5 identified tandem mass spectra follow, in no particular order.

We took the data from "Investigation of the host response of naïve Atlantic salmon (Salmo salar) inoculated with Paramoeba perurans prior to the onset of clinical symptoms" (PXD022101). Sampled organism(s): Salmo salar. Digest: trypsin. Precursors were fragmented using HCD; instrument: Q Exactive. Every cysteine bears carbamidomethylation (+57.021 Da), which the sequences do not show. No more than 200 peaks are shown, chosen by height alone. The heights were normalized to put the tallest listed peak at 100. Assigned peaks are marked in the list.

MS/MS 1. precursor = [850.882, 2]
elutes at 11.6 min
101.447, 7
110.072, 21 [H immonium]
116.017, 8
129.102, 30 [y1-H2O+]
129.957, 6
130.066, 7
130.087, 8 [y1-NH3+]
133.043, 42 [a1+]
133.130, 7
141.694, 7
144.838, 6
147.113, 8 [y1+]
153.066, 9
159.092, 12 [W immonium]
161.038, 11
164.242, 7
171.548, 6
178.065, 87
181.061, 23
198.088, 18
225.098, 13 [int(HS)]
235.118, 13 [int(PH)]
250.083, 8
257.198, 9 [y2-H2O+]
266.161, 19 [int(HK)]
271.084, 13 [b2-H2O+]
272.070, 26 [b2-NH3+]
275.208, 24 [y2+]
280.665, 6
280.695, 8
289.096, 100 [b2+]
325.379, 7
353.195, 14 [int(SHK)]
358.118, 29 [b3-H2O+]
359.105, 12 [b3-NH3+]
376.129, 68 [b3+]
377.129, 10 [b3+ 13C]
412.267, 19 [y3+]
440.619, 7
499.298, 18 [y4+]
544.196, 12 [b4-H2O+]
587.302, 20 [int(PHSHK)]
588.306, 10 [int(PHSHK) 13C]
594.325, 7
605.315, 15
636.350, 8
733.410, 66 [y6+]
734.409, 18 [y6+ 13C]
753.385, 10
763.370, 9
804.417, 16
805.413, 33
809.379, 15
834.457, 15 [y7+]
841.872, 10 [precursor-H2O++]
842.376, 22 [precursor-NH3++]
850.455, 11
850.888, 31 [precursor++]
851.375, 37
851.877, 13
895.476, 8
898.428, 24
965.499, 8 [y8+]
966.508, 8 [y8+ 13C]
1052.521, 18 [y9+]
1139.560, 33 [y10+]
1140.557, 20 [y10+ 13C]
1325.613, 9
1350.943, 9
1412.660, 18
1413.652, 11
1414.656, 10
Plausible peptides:
1) CQSWSSMTPHSHKK (prob. 99%)
Modified residues: only the fixed ones; Source protein: Plasminogen (plg, A0A1S3S8H0); Observed mass: 1699.749 Da

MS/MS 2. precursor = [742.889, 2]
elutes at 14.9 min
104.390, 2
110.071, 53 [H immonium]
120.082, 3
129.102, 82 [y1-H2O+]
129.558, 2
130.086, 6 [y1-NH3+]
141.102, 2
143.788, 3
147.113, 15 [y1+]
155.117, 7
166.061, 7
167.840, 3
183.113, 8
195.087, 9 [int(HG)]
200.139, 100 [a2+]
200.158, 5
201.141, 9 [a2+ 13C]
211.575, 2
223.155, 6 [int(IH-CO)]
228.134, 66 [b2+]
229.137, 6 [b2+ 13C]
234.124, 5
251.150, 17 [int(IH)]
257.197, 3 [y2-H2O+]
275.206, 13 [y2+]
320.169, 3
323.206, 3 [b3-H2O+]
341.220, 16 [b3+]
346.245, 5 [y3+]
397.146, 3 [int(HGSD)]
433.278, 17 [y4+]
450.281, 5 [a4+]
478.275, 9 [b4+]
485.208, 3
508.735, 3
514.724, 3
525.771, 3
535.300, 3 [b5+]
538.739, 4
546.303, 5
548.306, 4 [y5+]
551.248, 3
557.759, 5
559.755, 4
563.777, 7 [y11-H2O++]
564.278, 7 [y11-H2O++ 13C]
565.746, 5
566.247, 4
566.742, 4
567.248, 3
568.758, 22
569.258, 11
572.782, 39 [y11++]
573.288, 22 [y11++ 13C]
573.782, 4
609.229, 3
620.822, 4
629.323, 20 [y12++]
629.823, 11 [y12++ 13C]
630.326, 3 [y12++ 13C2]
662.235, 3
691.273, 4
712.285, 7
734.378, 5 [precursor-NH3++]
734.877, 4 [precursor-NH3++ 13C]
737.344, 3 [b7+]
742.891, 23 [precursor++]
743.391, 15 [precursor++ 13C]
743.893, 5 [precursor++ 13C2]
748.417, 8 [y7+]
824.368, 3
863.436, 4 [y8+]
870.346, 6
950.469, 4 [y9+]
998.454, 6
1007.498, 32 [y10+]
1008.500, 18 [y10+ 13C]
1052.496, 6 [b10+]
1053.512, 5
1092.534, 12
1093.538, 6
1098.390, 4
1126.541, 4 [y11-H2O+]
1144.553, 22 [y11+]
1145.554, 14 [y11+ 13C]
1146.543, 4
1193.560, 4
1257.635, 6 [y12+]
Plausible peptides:
1) NIIHGSDSLDSAKK (prob. 99%)
Modified residues: none; Source protein: Nucleoside diphosphate kinase (nme1, B5DGC6); Observed mass: 1483.763 Da

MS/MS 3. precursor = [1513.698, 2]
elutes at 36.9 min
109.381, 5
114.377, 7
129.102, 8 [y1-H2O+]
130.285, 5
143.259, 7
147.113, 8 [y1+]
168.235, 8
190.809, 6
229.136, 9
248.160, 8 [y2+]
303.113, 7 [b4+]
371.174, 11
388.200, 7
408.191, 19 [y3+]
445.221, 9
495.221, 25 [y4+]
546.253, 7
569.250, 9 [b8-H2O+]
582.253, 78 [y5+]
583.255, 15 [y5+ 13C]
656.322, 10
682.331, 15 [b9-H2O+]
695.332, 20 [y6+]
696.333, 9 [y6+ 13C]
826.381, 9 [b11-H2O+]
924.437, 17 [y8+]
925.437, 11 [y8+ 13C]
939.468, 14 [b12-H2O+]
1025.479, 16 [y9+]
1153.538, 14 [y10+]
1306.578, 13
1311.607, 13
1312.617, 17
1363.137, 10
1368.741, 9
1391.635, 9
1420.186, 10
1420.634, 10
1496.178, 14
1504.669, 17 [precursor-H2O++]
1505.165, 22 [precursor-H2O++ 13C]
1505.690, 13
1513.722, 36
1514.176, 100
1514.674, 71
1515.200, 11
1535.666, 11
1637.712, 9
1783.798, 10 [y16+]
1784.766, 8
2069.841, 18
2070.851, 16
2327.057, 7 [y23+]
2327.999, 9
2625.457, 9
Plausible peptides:
1) GMGGLGGGLGSLGGGDFTSTGHQTTQISSCTK (prob. 90%)
Modified residues: only the fixed ones; Source protein: Fibrinogen alpha chain (LOC106578169, A0A1S3N9Y0); Observed mass: 3025.381 Da

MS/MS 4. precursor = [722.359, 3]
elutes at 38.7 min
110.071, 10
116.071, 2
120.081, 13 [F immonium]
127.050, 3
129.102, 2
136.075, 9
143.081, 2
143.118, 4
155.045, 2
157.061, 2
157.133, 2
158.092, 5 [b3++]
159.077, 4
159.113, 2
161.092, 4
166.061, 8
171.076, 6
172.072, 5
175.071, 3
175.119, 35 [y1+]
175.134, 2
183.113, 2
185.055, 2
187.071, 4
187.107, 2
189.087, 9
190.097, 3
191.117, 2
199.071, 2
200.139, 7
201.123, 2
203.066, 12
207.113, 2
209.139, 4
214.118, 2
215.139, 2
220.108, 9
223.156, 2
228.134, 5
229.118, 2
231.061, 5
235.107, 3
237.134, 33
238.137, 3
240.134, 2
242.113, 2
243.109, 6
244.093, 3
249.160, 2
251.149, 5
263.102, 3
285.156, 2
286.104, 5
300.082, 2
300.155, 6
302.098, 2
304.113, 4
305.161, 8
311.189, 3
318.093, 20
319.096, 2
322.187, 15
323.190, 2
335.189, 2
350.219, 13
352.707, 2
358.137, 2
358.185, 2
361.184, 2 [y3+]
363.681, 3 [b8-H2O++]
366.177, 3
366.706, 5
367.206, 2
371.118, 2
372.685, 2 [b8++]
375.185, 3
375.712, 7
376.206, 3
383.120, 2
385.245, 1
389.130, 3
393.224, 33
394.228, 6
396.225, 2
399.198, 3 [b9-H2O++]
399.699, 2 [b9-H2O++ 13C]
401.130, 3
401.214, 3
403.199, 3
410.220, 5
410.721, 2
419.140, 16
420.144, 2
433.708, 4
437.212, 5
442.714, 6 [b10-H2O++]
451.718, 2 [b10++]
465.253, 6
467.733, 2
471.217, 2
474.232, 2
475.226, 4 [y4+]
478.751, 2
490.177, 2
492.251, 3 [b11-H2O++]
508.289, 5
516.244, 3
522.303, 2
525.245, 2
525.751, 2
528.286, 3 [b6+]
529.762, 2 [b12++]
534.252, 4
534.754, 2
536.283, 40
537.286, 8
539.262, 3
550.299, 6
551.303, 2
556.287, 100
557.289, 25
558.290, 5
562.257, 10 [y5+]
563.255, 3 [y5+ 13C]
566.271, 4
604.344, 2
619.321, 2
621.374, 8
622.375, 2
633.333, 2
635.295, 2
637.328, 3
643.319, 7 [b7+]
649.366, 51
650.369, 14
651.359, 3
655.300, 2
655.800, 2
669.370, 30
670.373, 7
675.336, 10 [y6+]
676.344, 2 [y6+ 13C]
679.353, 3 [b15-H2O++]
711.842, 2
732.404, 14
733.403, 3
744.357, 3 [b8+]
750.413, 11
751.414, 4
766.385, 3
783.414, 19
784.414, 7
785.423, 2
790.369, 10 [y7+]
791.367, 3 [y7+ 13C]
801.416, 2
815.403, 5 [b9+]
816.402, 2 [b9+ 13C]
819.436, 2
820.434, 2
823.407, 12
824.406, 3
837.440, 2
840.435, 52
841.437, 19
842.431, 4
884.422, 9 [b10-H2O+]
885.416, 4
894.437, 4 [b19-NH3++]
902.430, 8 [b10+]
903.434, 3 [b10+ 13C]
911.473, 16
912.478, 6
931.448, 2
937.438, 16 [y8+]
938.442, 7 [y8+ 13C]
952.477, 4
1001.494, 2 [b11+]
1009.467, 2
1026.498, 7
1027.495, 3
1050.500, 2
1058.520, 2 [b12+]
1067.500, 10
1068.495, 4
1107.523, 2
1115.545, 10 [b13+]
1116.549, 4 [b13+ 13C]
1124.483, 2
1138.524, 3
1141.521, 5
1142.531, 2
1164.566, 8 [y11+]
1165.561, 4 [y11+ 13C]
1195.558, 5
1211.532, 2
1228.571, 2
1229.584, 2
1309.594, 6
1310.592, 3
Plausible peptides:
1) RGTGGVDTASVGGIFDISNADR (prob. 99%)
Modified residues: none; Source protein: creatine kinase (ckm1, B5DGN9); Observed mass: 2164.055 Da

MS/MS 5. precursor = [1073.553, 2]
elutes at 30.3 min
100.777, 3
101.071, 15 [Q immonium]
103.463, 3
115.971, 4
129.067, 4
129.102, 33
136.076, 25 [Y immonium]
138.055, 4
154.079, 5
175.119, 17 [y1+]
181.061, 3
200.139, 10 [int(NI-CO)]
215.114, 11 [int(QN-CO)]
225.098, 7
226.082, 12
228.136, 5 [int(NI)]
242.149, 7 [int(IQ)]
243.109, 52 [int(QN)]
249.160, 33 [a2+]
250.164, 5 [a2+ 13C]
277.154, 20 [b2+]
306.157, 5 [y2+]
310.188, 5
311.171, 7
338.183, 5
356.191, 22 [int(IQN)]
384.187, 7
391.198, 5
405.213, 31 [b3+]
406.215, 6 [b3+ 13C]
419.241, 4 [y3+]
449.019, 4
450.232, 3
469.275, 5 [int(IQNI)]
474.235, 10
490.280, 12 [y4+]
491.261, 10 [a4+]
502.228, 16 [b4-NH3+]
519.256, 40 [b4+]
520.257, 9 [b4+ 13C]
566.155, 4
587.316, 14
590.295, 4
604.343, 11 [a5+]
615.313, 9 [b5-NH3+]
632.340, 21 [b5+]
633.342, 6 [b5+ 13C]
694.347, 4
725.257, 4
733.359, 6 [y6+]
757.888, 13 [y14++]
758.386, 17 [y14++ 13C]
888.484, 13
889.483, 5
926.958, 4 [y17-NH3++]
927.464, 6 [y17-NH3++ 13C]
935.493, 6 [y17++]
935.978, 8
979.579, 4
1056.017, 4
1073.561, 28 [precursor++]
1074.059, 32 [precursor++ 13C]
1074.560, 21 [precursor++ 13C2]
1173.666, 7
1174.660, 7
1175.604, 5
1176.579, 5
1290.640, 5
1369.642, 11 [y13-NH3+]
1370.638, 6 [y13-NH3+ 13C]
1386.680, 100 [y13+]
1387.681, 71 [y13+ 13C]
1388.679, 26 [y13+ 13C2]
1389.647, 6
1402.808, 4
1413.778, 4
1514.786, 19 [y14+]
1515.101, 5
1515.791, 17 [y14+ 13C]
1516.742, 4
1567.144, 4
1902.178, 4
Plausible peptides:
1) YIQNIKPNGGTNINEALMR (prob. 99%)
Modified residues: none; Observed mass: 2145.091 Da